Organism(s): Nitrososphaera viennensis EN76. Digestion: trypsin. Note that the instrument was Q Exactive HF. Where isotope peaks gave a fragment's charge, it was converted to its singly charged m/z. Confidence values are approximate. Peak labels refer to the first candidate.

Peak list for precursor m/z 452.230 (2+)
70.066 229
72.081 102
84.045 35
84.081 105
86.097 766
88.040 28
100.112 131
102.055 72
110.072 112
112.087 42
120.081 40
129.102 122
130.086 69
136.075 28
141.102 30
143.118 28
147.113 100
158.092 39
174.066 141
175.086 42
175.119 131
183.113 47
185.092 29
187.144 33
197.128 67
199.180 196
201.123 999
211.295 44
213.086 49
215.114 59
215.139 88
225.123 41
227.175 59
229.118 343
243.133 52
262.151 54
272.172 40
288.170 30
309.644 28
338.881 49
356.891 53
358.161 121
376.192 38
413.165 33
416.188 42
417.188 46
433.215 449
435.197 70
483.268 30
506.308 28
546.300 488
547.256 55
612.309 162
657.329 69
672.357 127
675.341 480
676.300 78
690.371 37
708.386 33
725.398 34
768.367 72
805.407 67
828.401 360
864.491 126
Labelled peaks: 201.123 a2, 86.097 L/I immonium, 546.300 y5, 675.341 y6, 433.215 y4, 229.118 b2, 175.119 y1, 358.161 b3, 215.139 int(LE-CO), 102.055 E immonium, 657.329 y6-H2O, 262.151 y2, 243.133 int(LE), 112.087 R-NH3 immonium, 416.188 y4-NH3, 225.123 int(LE-H2O), 158.092 y1-NH3, 376.192 y3, 84.045 E-H2O immonium, 88.040 a1
Possible identities:
  DLELGNSR 0.99
Mods: none
Molecular formula: C36H62N12O15
Share of listed intensity explained: 56%
Cleavages seen: 6 of 7
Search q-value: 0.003
Source protein: Uncharacterized protein (NVIE_021690, A0A060HIP8)
Neutral mass: 902.445 Da
Residues the ladder does not order: D1-L2